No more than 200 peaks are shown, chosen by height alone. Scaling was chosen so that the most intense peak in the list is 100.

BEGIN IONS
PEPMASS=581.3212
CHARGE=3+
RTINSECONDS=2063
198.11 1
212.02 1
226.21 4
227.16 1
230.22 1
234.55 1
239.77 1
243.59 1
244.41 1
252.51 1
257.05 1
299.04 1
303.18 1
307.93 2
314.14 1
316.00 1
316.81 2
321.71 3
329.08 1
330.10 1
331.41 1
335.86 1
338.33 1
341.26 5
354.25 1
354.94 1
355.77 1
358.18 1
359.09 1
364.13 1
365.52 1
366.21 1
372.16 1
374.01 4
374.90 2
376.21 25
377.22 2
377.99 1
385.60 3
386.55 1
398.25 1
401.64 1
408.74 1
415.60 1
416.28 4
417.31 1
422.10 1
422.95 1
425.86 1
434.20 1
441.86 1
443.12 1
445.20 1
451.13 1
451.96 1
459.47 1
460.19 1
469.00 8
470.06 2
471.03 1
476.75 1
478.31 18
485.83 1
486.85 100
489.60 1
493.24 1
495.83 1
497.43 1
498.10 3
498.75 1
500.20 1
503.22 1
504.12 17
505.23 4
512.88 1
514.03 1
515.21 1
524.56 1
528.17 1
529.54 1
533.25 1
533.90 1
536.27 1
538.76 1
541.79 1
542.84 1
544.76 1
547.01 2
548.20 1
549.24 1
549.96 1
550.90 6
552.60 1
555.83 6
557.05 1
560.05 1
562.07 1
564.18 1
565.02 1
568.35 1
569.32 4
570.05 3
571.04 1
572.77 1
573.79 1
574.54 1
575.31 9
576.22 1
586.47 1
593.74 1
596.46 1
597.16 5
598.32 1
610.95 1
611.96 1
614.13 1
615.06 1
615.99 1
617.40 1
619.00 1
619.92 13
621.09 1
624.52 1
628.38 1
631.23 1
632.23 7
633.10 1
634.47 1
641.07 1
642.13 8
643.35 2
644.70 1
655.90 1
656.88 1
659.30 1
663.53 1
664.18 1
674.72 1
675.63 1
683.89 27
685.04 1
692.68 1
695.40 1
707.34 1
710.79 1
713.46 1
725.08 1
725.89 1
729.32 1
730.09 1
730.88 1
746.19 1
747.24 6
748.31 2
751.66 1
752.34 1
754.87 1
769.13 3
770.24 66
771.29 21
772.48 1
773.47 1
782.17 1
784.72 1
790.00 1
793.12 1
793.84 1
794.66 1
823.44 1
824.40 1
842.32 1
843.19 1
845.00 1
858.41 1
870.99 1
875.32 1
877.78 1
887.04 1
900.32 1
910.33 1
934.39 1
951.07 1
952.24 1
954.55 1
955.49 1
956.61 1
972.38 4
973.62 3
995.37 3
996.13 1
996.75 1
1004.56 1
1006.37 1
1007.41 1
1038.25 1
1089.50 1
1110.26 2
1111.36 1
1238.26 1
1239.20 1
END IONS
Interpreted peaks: 376.21 y1 +K(tmt); 504.12 y2 +Q; 632.23 y3 +Q; 747.24 y4 +D; 374.01 y4^2; 972.38 y6 +PQ; 486.85 y6^2; 550.90 y7^2 +Q; 416.28 b2 +(tmt)-VS; 642.13 b4 +PE; 770.24 b5 +Q; 385.60 b5^2; 995.37 b7 +PQ; 498.10 b7^2; 555.83 b8^2 +D; 619.92 b9^2 +Q; 683.89 b10^2 +Q; 478.31 y6-NH3^2; 575.31 parent-H2O^3; 377.22 y1+i; 417.31 b2+i; 505.23 y2+i; 633.10 y3+i; 748.31 y4+i; 771.29 b5+i
Shortlist:
- (tmt)-VSPEQPQDQQK(tmt) (0.99)
Modified residues: a TMT 6/10/11-plex tag on the N-terminus and a TMT 6/10/11-plex tag on K11; Monoisotopic mass: 1740.9412 Da; Precursor mass error: +0.3 ppm; Source protein: Protein piccolo (Pclo, Q9QYX7); Neutral mass: 1740.942 Da; Stretches of unproven order: V1-S2, P3-E4, P6-Q7

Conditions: Species in the dataset: Homo sapiens and Mus musculus. Sample conditions: material: hippocampus; tmt channels: Ubqln2 knockout and wild type littermates mixed; method: TMT10-plex SPS-MS3, Orbitrap Fusion; fraction: 10. Peptides were produced with trypsin as the protease. MS2 fragmentation method: CID. Low-resolution MS/MS; allow 0.5 m/z on fragment masses.